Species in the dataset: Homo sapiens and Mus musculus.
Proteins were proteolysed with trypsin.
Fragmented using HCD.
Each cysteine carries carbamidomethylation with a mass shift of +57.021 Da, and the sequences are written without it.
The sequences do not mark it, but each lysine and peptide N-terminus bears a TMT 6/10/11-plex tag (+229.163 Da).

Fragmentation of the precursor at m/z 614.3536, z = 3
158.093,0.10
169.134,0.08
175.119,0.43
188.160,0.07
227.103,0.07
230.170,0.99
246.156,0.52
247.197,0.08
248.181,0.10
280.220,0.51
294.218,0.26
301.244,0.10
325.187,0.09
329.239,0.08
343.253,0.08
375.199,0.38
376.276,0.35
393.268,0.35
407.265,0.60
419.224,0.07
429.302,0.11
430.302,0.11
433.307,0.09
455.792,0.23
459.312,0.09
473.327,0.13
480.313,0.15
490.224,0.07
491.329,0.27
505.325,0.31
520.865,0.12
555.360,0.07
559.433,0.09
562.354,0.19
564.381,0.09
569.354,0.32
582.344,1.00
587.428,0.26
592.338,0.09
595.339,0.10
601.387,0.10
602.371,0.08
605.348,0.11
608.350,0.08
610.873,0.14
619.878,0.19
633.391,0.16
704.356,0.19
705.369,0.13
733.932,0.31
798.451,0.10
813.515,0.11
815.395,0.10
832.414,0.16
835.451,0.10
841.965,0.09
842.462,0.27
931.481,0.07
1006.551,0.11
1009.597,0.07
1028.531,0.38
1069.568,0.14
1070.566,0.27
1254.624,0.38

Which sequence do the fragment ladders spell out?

The 3+ precursor ion, m/z 614.3536, has neutral mass 1840.039 Da.

y series, reading in from the C-terminus, initial value water plus a proton (19.018):
y1 175.119: +156.101 = R
y2 246.156: +71.037 = A
y3 375.199: +129.043 = E
y4 490.224: +115.025 = D
y6 704.356: +214.132 = a gap (could be L/I + T, in either order)
y7 832.414: +128.058 = Q
y8 931.481: +99.067 = V
y9 1028.531: +97.050 = P
y11 1254.624: +226.093 = a gap (could be E + P, in either order)
From: last y ion; to: whole peptide (MH+); difference: 586.42 = K(+229.16) with the terminal +229.16

We read the b series from the N-terminus, starting from a proton (1.007):
b1 587.428: +586.421 = K(+229.16) with the terminal +229.16
b3 813.515: +226.087 = a gap (could be E + P, in either order)

Reading, N- to C-terminus: K[gap 226.087]PVQ[gap 214.132]DEAR (unresolved stretches are given as masses).

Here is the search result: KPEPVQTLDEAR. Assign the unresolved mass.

226.087: PE, 226.095 by calculation
214.132: TL, 214.132 by calculation
The whole peptide comes to 1840.046 Da, against 1840.039 measured.

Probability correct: 0.99
Matched peaks: y1-NH3 at 158.093 | y1 at 175.119 | internal-PE at 227.103 | cleaved tag at 230.170 | y2 at 246.156 | b1^2 at 294.218 | internal-PVQ at 325.187 | y3 at 375.199 | b3^2 at 407.265 | b4^2 at 455.792 | y4 at 490.224 | b5^2 at 505.325 | a1 at 559.433 | b6^2 at 569.354 | b1 at 587.428 | precursor-H2O^3 at 608.350 | b7-H2O^2 at 610.873 | b7^2 at 619.878 | y6 at 704.356 | b9^2 at 733.932 | b10^2 at 798.451 | b3 at 813.515 | y7-NH3 at 815.395 | y7 at 832.414 | y8 at 931.481 | y9 at 1028.531 | y11 at 1254.624